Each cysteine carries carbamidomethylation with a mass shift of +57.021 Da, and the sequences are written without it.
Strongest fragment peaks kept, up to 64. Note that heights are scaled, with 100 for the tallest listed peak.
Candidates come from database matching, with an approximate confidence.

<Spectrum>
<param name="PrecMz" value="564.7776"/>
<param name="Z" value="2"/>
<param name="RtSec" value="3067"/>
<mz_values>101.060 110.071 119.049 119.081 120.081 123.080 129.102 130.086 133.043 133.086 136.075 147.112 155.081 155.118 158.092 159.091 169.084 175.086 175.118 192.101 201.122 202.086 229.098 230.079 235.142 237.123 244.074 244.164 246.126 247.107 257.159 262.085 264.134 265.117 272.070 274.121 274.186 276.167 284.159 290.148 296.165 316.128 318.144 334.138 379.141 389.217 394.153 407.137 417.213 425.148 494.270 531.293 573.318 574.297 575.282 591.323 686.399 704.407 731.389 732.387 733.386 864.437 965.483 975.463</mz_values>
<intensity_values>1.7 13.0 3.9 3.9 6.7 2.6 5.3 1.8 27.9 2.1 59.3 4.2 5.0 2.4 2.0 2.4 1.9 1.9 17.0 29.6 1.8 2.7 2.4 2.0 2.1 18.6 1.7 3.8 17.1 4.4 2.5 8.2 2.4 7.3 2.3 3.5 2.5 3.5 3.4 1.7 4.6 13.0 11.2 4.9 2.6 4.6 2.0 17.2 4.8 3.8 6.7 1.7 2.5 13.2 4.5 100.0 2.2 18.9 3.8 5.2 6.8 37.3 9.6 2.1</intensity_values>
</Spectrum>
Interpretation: YTCLPGYVR (99%)
Elemental formula: C51H77N13O14S | Mass error: -2.4 ppm | Share of listed intensity explained: 71% | Species: Homo sapiens | Order taken from the database: G6-Y7
Assigned peaks:
immonium C(cam): 133.043
immonium Y: 136.075
int PG: 155.081
y1-NH3: 158.092
y1: 175.118
a2: 237.123
int TC-H2O: 244.074
int CL-CO: 246.126
b2-H2O: 247.107
y2-NH3: 257.159
int TC: 262.085
b2: 265.117
int CL: 274.121
y2: 274.186
y5++: 296.165
int PGY: 318.144
b3-H2O: 407.137
int PGYV: 417.213
b3: 425.148
y4: 494.270
y5-NH3: 574.297
y5: 591.323
y6: 704.407
y7: 864.437
y8: 965.483

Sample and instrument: Species in the dataset: Mycobacterium tuberculosis and Homo sapiens. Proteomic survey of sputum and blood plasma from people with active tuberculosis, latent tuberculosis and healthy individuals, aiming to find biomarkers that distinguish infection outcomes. Conditions of this sample: material: blood plasma; extract: FASP tryptic digest. Proteins were subjected to digestion with trypsin. For these measurements the instrument was Q Exactive and fragmentation was done by HCD.